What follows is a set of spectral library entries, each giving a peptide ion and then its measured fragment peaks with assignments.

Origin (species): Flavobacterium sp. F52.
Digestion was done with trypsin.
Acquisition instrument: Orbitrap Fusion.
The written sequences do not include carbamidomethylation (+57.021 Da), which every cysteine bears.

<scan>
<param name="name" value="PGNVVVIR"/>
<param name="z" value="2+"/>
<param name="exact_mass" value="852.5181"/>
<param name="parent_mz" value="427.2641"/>
<mass_to_charge>756.469 486.338 699.446 585.407 387.272 419.249 708.400 739.442 604.365 340.202 463.264 481.273 418.752 709.388 595.385 767.439 269.126 394.241 295.176 368.193 576.348 461.272 631.369 510.781 510.275 594.359 324.180 397.180 419.742 496.320 505.271 663.396 560.336 566.364 271.178 409.748 537.273 226.156 451.270 288.203 261.162 450.231 663.409 659.371 370.203 366.251 726.429 224.141 416.261 367.204 497.275 409.178 474.758 341.218 469.275 567.361 582.356 710.413 370.245 439.269 681.307 610.330 610.342 357.210</mass_to_charge>
<rel_int>1.000 0.369 0.356 0.177 0.135 0.118 0.105 0.091 0.084 0.084 0.084 0.083 0.079 0.079 0.079 0.074 0.070 0.061 0.056 0.055 0.048 0.045 0.040 0.038 0.036 0.034 0.032 0.032 0.031 0.031 0.029 0.027 0.025 0.025 0.025 0.025 0.025 0.023 0.023 0.022 0.022 0.022 0.022 0.022 0.021 0.021 0.021 0.021 0.020 0.020 0.020 0.019 0.019 0.019 0.018 0.018 0.018 0.018 0.018 0.018 0.018 0.017 0.017 0.017</rel_int>
<annotation>"y7+" "y4+" "y6+" "y5+" "y3+" "" "" "y7-NH3+" "" "" "" "" "p-NH3++" "" "" "" "b3+" "" "" "b4+" "" "" "" "" "" "" "" "" "" "" "" "" "" "" "y2-NH3+" "" "" "" "" "y2+" "" "b5-NH3+" "" "" "" "" "" "" "" "" "" "" "" "" "" "" "" "" "y3-NH3+" "" "" "" "" ""</annotation>
</scan>
How sure: secure, 99%

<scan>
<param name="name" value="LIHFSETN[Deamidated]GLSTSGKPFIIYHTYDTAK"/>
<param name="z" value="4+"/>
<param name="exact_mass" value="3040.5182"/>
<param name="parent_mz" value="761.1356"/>
<mass_to_charge>993.961 735.367 964.995 689.847 704.591 752.885 698.337 815.884 998.452 734.879 357.155 704.845 763.381 643.993 511.299 870.950 1000.473 893.435 557.277 835.392 966.495 752.370 844.415 700.589 658.845 667.301 643.666 844.441 1107.552 763.433 364.232 752.382 844.406 556.255 921.452 752.823 658.334 738.709 944.977 880.459 884.429 1022.543 773.389 662.971 939.123 909.457 827.932 845.081 500.232 357.173 921.468 396.187 988.524 752.347 368.195 700.090 833.462 598.331 600.796 921.935 306.149 809.423 879.960 681.710</mass_to_charge>
<rel_int>1.000 0.842 0.791 0.680 0.652 0.624 0.605 0.598 0.516 0.494 0.488 0.478 0.466 0.458 0.434 0.430 0.426 0.419 0.415 0.410 0.406 0.404 0.389 0.372 0.370 0.363 0.359 0.346 0.337 0.328 0.326 0.322 0.322 0.320 0.320 0.318 0.311 0.309 0.307 0.305 0.304 0.304 0.302 0.298 0.296 0.291 0.289 0.287 0.285 0.281 0.281 0.279 0.279 0.277 0.275 0.275 0.272 0.270 0.266 0.266 0.263 0.259 0.259 0.257</rel_int>
<annotation>"" "" "y17++" "" "y25++++" "" "y6+" "" "y8+" "y12++" "" "y25++++ M+1" "" "" "b4+" "y15++" "b9+" "y24+++" "b10++" "y7+" "" "" "y23+++" "" "" "" "y17+++" "" "y20++" "" "b3+" "" "" "" "" "" "" "y20+++" "" "" "" "b19++" "" "" "y25+++" "b17++" "" "" "" "" "y16++" "" "" "" "" "" "" "b5+" "b11++" "" "" "" "" ""</annotation>
</scan>
How sure: probable, 95%